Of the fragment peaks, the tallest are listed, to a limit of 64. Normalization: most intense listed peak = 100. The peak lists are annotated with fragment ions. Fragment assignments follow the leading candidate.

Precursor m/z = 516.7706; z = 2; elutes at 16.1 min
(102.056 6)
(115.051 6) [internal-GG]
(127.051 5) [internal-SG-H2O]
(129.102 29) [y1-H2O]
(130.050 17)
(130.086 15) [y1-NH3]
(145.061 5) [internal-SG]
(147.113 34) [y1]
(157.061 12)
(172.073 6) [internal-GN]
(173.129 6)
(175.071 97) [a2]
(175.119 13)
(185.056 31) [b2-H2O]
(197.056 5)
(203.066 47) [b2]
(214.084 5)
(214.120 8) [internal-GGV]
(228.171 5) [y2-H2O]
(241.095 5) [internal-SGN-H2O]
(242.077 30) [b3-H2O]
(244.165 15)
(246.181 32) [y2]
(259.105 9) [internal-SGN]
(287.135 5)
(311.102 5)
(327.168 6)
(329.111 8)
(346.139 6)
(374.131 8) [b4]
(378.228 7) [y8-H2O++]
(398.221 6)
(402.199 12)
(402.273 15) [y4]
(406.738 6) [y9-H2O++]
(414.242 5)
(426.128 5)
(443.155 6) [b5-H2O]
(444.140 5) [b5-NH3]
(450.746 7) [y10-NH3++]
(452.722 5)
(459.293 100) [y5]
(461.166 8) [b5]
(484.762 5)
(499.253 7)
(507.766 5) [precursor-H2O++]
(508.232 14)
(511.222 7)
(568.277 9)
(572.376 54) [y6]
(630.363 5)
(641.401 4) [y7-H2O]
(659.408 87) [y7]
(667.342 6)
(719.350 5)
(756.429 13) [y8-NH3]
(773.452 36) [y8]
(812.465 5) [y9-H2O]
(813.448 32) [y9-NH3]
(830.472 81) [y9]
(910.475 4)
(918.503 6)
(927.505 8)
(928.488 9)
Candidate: DSGNSLGGVVK
How sure: firm, 99%
Monoisotopic mass: 1031.5247 Da
Cleavages seen: 8 of 10
Taxon: Akkermansia muciniphila
Stretches of unproven order: D1-S2, G8-V9

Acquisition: The sample was obtained from Akkermansia muciniphila ATCC BAA-835. Recorded for this sample: strain: MucT (ATCC BAA-835); material: cells; medium: basal medium; treatment: vehicle control; time: 12 h. Proteolytic enzyme: trypsin. Instrument: Orbitrap Exploris 480; fragmentation: HCD.